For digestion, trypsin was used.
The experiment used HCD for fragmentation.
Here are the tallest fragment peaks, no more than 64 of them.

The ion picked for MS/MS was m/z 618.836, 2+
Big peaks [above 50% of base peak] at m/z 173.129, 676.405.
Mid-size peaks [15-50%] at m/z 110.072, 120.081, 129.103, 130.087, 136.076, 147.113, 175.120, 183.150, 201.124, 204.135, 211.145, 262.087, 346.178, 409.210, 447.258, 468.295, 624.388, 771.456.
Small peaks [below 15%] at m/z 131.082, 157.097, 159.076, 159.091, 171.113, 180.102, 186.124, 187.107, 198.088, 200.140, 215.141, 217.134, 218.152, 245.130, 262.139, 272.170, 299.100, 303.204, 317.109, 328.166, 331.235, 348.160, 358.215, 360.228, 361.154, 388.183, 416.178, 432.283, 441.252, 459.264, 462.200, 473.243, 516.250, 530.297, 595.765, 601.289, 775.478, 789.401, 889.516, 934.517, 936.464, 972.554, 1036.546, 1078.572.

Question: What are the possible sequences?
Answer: SLM(ox)NVPFTLAK
Conf.: 99%

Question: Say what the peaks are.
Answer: {"imm. F": 120.081, "y1-H2O+": 129.103, "y1-NH3+": 130.087, "y1+": 147.113, "a2+": 173.129, "y2-H2O+": 200.140, "b2+": 201.124, "y2+": 218.152, "internal PFT-H2O": 328.166, "y3+": 331.235, "internal PFT": 346.178, "b3+": 348.160, "internal M(ox)NV": 361.154, "y4+": 432.283, "internal PFTL": 459.264, "b4+": 462.200, "internal PFTLA": 530.297, "y6+": 676.405, "y7+": 775.478, "y8+": 889.516, "y9-CH4SO+": 972.554, "y9+": 1036.546}

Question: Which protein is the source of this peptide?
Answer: Phosphoserine aminotransferase (LOC123098468, A0A3B6JL41), residues 355 to 365; number of other genes with the same peptide: 2.

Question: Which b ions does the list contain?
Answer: b2, b3 and b4.

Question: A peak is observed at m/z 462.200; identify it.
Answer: The ion observed at m/z 462.200 is b4+. It represents the first 4 residues (SLMN), charge 1+.

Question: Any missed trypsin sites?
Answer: The peptide contains none.